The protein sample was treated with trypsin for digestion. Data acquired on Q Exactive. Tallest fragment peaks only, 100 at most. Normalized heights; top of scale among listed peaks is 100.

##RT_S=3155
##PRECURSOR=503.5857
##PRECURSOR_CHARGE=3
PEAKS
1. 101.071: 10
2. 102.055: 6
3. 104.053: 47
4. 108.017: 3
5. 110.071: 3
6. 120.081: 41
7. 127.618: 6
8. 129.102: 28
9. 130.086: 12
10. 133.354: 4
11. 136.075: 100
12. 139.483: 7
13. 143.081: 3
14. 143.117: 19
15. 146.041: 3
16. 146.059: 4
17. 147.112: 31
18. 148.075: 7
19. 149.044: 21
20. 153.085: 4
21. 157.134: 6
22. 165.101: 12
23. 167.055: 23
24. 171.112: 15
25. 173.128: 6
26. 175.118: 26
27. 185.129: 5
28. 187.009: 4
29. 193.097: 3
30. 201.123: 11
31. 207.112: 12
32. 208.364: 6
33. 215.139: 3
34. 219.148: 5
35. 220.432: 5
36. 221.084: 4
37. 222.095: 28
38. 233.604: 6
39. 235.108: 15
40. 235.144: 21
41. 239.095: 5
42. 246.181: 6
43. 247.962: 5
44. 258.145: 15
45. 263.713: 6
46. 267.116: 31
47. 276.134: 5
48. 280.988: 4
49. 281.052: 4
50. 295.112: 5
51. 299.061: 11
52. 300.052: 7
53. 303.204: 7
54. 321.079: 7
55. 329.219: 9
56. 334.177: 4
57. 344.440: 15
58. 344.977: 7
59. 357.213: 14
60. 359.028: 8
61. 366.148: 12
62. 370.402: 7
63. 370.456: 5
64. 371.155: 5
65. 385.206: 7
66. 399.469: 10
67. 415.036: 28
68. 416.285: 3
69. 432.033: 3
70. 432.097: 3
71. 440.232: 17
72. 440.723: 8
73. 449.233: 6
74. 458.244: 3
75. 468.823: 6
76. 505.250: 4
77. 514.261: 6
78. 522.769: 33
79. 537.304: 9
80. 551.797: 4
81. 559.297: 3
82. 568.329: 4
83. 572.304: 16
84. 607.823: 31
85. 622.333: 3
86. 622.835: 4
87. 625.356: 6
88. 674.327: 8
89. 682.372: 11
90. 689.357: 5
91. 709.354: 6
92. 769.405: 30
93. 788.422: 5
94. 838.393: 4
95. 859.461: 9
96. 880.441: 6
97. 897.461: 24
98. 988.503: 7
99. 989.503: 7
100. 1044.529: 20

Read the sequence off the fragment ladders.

The precursor has m/z 503.5857 and charge 3+, which gives a neutral mass of 1507.735 Da.

The y ions, taken from the C-terminus, build up from water plus a proton (19.018):
y1 175.118: +156.100 = R
y3 440.232: +265.114 = perhaps H + Q (order unknown)
y4 568.329: +128.097 = K
y5 625.356: +57.027 = G
y6 682.372: +57.016 = G
y7 769.405: +87.033 = S
y8 897.461: +128.056 = Q
y9 1044.529: +147.068 = F
MH+ minus the last y ion: 464.21 = residues left unassigned

b series, N-terminal end first, starting from the mass of a proton (1.007):
b2 295.112: +294.105 = perhaps F + M(+15.99), or M + Y (order unknown)
b3 366.148: +71.036 = A

From b 366.148, y 1044.529 and the neutral mass: 99.07 = V

Combined: {294.105}AVFQSGGK{265.114}R. These steps give only the mass of each gap.

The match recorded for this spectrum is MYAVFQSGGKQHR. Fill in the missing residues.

MY weighs 294.104, for the gap of 294.105.
QH weighs 265.117, for the gap of 265.114.
Whole peptide: calculated 1507.735 Da, measured 1507.735.

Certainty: 99%
What each peak is:
immonium Q 101.071
immonium M 104.053
immonium H 110.071
immonium F 120.081
immonium Y 136.075
int(AV-CO) 143.117
int(AV) 171.112
y1+ 175.118
int(YA-CO) 207.112
int(YA) 235.108
a2+ 267.116
int(FQ) 276.134
b2+ 295.112
b3+ 366.148
y7++ 385.206
y3+ 440.232
y8-NH3++ 440.723
y8++ 449.233
y9-NH3++ 514.261
y9++ 522.769
y4+ 568.329
y10++ 572.304
y11++ 607.823
y5+ 625.356
y6+ 682.372
y12++ 689.357
y7+ 769.405
y8-NH3+ 880.441
y8+ 897.461
y9+ 1044.529
Probable second peptide in the scan: VYAAIEAGDKAAAQK (3+), giving y1+ 147.112, b3+ 334.177, y8+ 788.422, y9+ 859.461, y10+ 988.503